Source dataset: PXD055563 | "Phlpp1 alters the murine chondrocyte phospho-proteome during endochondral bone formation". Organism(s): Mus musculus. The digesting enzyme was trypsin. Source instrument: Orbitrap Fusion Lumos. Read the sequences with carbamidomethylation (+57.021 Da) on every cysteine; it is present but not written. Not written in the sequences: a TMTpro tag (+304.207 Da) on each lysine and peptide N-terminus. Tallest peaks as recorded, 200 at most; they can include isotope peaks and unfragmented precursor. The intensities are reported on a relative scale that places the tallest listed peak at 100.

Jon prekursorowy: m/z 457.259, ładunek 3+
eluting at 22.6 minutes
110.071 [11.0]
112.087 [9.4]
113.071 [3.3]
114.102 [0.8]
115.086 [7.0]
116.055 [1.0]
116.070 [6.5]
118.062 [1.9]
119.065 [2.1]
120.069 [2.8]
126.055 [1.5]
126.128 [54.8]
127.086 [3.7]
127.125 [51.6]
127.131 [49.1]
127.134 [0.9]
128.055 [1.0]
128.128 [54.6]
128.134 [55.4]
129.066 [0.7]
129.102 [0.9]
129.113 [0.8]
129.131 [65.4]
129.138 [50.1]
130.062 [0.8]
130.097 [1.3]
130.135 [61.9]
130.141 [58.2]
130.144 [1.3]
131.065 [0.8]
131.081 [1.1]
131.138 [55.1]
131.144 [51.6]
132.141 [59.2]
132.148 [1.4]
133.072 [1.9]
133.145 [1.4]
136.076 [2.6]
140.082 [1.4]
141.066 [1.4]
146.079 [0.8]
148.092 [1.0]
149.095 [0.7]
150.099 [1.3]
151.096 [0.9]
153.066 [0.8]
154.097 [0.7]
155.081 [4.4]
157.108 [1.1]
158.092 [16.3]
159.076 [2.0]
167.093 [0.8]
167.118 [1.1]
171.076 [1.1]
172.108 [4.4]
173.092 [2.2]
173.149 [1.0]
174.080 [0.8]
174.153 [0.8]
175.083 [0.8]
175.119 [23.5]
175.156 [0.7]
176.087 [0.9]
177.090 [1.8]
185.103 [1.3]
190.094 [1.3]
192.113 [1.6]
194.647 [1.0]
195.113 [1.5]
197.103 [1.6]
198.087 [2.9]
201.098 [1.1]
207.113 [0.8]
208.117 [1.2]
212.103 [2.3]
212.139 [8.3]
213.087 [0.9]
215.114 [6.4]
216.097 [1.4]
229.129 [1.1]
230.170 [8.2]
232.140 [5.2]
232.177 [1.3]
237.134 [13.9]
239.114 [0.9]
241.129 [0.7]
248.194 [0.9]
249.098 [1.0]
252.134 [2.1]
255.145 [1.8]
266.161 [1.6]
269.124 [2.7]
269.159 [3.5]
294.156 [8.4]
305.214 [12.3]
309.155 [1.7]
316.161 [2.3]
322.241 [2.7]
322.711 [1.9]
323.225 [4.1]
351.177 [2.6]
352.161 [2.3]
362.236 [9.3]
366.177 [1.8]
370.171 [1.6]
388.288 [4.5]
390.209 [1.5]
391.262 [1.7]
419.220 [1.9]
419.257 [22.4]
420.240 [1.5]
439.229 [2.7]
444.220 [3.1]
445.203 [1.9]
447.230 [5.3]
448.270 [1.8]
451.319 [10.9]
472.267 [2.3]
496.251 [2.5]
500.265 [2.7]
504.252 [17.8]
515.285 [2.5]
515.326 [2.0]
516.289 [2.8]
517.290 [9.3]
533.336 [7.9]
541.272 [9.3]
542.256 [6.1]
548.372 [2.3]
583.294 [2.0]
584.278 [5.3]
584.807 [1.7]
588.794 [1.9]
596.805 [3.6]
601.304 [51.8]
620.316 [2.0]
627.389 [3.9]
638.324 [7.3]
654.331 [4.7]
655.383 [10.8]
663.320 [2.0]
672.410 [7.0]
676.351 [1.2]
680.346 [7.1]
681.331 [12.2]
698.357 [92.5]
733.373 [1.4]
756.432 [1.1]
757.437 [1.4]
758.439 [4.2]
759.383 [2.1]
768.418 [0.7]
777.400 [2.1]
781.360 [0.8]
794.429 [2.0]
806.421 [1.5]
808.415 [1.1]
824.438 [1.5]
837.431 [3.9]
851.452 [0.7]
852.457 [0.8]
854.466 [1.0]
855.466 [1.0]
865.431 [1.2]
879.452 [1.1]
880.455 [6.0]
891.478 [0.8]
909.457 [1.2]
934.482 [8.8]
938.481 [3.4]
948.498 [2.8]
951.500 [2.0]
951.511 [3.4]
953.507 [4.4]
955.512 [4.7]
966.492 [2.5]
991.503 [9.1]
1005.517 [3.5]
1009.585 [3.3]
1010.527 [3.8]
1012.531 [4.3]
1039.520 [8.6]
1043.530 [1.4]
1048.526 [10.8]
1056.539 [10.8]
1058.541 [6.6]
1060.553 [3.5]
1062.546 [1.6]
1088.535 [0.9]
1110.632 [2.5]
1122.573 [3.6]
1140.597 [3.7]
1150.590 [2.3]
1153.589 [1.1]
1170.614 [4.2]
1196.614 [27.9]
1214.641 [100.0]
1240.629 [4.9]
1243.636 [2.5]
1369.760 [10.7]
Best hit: GGPRPPGGGTGR (high)
Formula: C51[13C]7H97N19[15N]2O17
Cleavages seen: 9 of 11
Order not shown by the fragments: P3-R4, G9-T10
Explained peaks: 112.087 is immonium R-NH3; 126.128 is tag reporter; 127.086 is int(GP-CO); 127.125 is tag reporter; 127.131 is tag reporter; 127.134 is tag reporter; 128.128 is tag reporter; 128.134 is tag reporter; 129.113 is immonium R; 129.131 is tag reporter; 129.138 is tag reporter; 130.135 is tag reporter; 130.141 is tag reporter; 130.144 is tag reporter; 131.081 is int(GT-CO); 131.138 is tag reporter; 131.144 is tag reporter; 132.141 is tag reporter; 132.148 is tag reporter; 133.145 is tag reporter; 141.066 is int(GT-H2O); 155.081 is int(GP); 157.108 is y1-H2O; 158.092 is y1-NH3; 159.076 is int(GT); 167.118 is int(PP-CO); 175.119 is y1; 195.113 is int(PP); 198.087 is int(GGT-H2O); 212.103 is int(PGG); 215.114 is y2-NH3; 216.097 is int(GGT); 232.140 is y2; 252.134 is int(PPG); 269.124 is int(PGGG); 305.214 is intact tag; 309.155 is int(PPGG); 316.161 is y3-NH3; 362.236 is b1; 366.177 is int(PPGGG); 370.171 is int(PGGGT); 390.209 is y4; 391.262 is a2; 419.220 is y9-NH3++; 419.257 is b2; 447.230 is y5; 496.251 is y11-NH3++; 504.252 is y6; 583.294 is y7-H2O; 584.278 is y7-NH3; 601.304 is y7; 655.383 is b4-NH3; 672.410 is b4; 680.346 is y8-H2O; 681.331 is y8-NH3; 698.357 is y8; 837.431 is y9-NH3; 934.482 is y10-NH3; 951.511 is y10; 991.503 is y11-NH3; 1369.760 is precursor